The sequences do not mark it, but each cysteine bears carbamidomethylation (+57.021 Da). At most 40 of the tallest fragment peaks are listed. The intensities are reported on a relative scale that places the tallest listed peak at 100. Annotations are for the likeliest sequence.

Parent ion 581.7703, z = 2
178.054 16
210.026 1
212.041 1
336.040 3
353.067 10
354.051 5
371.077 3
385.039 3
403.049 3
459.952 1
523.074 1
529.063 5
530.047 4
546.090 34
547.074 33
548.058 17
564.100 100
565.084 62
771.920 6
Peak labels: nothing assigned
Peptide matches:
1) DGSISIEDNGR, 60%
2) something unlisted, 40%

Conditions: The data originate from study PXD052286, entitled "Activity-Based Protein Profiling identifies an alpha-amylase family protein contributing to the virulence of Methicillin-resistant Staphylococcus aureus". The biological source of the sample is Staphylococcus aureus. The sample: strain: USA300 JE2; material: cells; medium: tryptic soy agar with 100 mM MgCl2; time: 24 h growth; extract: streptavidin enrichment of probe-labelled proteins. Cleaved with trypsin. MS/MS on LTQ Orbitrap, fragmentation by CID.